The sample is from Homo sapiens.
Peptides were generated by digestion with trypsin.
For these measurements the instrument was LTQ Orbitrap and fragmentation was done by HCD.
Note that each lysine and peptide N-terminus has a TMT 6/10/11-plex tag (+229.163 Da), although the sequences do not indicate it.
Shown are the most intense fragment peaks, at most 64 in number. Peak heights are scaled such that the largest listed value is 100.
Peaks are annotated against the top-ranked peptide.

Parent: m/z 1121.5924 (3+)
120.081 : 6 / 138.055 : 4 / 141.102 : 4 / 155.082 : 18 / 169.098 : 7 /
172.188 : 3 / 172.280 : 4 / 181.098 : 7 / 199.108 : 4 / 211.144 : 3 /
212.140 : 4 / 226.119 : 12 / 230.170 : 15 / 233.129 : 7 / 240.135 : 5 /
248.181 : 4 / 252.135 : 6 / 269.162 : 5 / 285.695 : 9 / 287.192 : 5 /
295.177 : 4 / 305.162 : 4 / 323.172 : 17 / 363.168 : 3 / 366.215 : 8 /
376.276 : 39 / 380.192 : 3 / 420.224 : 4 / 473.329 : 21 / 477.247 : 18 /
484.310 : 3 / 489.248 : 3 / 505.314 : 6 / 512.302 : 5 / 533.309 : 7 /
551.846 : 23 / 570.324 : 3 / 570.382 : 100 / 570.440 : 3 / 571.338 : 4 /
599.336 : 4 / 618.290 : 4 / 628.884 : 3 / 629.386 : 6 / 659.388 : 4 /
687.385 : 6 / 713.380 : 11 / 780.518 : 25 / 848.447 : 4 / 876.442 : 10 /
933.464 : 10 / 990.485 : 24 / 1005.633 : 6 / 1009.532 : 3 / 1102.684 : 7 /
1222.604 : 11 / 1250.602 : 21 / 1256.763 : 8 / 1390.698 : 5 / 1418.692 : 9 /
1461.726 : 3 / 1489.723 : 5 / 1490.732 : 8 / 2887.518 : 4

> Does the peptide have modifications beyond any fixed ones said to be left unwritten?
No reportable modification.

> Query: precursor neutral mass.
In daltons, 3361.755, from (m/z − 1.00728) × 3.

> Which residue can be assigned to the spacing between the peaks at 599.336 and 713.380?
The match is asparagine (N): gap 114.044, residue mass 114.043.

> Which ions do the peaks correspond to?
mz,ion
376.28,y1 +K
473.33,y2 +P
570.38,y3 +P
285.70,y3++
780.52,y5 +PL
1005.63,y7 +PQ
1102.68,y8 +P
551.85,y8++
1256.76,y10 +PG
628.88,y10++
287.19,b1 +G
512.30,b3 +PQ
599.34,b4 +S
713.38,b5 +N
876.44,b6 +Y
933.46,b7 +G
990.49,b8 +G
1250.60,b10 +PY
1418.69,b12 +PA
1489.72,b13 +A
484.31,a3
571.34,a4
848.45,a6
1222.60,a10
1390.70,a12
1461.73,a13
141.10,int PA-CO
155.08,int GP
169.10,int PA
181.10,int PT-H2O
199.11,int PT
211.14,int PL
226.12,int PQ
240.14,int PAA
252.14,int PGP
323.17,int PPQ
380.19,int QPGP
420.22,int PPQP
477.25,int PGPPQ
533.31,int PPQPL
618.29,int PTFGSQ
120.08,F immonium
230.17,tag ion
1490.73,b13 M+1

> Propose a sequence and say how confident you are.
GPQSNYGGPYPAAPTFGSQPGPPQPLPPK [0.99]

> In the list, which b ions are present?
b1, b3, b4, b5, b6, b7, b8, b10, b12 and b13.

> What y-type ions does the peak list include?
y1, y2, y3, y5, y7, y8 and y10.

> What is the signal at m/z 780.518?
The peak at m/z 780.518 comes from y5, that is, the last 5 residues (PLPPK), charge 1+.

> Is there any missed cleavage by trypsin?
It has none.